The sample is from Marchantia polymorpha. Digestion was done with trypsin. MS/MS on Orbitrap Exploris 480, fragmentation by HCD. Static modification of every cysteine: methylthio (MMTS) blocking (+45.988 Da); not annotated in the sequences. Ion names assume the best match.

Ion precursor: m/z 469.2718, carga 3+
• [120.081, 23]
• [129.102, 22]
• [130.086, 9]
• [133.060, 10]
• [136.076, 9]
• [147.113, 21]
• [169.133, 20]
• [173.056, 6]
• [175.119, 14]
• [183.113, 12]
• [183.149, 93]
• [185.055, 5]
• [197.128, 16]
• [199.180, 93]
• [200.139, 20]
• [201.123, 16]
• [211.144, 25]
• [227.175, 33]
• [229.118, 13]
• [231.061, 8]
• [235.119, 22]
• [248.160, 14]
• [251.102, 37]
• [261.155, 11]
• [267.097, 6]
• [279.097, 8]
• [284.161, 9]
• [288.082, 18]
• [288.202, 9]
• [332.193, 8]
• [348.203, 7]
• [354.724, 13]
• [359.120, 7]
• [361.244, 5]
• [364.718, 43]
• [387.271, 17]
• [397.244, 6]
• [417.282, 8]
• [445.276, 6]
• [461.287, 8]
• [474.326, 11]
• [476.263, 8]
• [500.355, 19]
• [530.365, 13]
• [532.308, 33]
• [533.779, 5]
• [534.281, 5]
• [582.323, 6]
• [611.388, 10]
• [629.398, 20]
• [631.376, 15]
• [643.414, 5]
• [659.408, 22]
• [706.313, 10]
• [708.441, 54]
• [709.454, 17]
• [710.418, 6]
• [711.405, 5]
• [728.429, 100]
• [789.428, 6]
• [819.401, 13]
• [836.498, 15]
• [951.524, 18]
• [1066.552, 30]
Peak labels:
y1	147.113
y2	248.160
y3	361.244
y4	474.326
y5	611.388
y6	708.441
y6^2	354.724
y8	836.498
y9	951.524
y9^2	476.263
y10	1066.552
y10^2	533.779
b2	227.175
y1-H2O	129.102
y1-NH3	130.086
a2	199.180
internal DDG	288.082
internal PHL	348.203
internal DDGA	359.120
internal PHLL	461.287
y10^2 isotope	534.281
Interpretation: ILLDDGAPHLLTK, 0.99
Mods: none
Molecular formula: C64H108N16O19
Theoretical neutral mass: 1404.7977 Da
Intensity explained: 35%
Protein match: Uncharacterized protein (AXG93_4324s1290, A0A176W1P3)
Residues: 581-593